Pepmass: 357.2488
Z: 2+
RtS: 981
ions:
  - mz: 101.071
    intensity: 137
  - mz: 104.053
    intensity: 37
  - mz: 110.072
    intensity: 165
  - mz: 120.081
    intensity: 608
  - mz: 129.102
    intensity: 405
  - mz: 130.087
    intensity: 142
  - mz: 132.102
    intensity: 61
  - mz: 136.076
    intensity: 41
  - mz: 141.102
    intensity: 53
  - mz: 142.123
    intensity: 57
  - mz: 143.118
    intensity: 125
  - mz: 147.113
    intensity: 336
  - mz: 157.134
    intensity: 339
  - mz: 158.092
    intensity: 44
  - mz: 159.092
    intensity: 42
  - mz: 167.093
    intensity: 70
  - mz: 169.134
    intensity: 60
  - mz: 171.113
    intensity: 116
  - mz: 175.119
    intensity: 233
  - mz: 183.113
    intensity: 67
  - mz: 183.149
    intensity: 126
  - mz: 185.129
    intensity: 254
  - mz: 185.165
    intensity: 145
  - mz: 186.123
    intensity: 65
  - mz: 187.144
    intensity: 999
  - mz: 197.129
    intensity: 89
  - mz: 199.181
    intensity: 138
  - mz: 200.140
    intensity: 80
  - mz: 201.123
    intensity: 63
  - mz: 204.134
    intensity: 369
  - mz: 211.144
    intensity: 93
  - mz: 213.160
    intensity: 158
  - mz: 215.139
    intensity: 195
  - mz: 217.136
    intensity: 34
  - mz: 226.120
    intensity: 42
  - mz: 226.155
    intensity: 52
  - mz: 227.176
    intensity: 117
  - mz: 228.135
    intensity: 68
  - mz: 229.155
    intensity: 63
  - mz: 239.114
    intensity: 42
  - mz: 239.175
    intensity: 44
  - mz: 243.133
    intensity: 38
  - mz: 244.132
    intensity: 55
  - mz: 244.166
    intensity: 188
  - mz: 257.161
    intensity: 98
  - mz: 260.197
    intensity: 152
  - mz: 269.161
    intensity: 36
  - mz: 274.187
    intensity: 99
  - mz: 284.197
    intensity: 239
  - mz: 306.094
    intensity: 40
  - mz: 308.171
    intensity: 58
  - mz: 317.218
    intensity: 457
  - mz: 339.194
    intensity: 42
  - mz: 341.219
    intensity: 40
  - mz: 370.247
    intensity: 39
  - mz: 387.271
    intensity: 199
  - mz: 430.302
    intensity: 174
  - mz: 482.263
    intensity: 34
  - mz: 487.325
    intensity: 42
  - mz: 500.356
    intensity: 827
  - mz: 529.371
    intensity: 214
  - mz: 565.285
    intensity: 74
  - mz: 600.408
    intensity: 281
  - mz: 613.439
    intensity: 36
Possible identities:
1. IAVILGK, 0.99
Theoretical neutral mass: 712.4847 Da
Matched intensity: 33%
Bonds covered: 6 of 6
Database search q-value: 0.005
Peptide ends: one end was not made by the enzyme
Order not shown by the fragments: none
Peak annotations:
| m/z | ion |
|---|---|
| 147.113 | y1 +K |
| 204.134 | y2 +G |
| 317.218 | y3 +L |
| 430.302 | y4 +I |
| 529.371 | y5 +V |
| 600.408 | y6 +A |
| 185.129 | b2 +IA |
| 284.197 | b3 +V |
| 129.102 | y1-H2O |
| 130.087 | y1-NH3 |
| 186.123 | y2-H2O |
| 157.134 | a2 |

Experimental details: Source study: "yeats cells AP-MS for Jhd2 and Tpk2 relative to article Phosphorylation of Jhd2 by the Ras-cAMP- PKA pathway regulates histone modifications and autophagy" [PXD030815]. Organism: Saccharomyces cerevisiae. Conditions of this sample: material: affinity-purified protein complexes from cell lysate; medium: YPD rich medium; time: grown to OD600 1.0; extract: anti-FLAG or IgG bead affinity purification, on-bead trypsin digest. Protein cleavage by trypsin. Fragment spectra were generated by HCD and measured on Q Exactive HF.